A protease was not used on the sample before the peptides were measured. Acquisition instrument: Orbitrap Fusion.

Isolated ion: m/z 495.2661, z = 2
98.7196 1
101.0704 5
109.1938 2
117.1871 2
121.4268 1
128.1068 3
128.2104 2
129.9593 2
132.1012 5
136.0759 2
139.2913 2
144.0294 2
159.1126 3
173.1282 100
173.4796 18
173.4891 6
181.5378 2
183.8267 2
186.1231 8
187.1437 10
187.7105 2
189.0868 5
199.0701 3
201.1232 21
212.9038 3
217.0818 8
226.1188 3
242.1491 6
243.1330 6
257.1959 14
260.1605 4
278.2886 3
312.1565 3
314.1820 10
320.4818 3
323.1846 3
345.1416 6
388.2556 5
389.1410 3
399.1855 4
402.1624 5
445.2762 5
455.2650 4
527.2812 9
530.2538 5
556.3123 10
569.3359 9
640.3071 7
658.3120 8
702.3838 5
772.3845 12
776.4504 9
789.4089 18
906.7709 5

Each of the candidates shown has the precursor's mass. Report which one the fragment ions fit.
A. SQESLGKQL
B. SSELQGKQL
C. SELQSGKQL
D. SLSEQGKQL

Select D (SLSEQGKQL). Matching b and y ions: 5 for A, 4 for B, 5 for C and 7 for D.

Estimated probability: 99%
Peak assignments:
132.1012  y1 +L
260.1605  y2 +Q
388.2556  y3 +K
445.2762  y4 +G
702.3838  y6 +EQ
789.4089  y7 +S
201.1232  b2 +SL
242.1491  y2-H2O
243.1330  y2-NH3
556.3123  y5-NH3
772.3845  y7-NH3
399.1855  b4-H2O
173.1282  a2
186.1231  internal-GK
189.0868  internal-SE-CO
199.0701  internal-SE-H2O
217.0818  internal-SE
314.1820  internal-QGK
345.1416  internal-SEQ
402.1624  internal-SEQG
101.0704  imm Q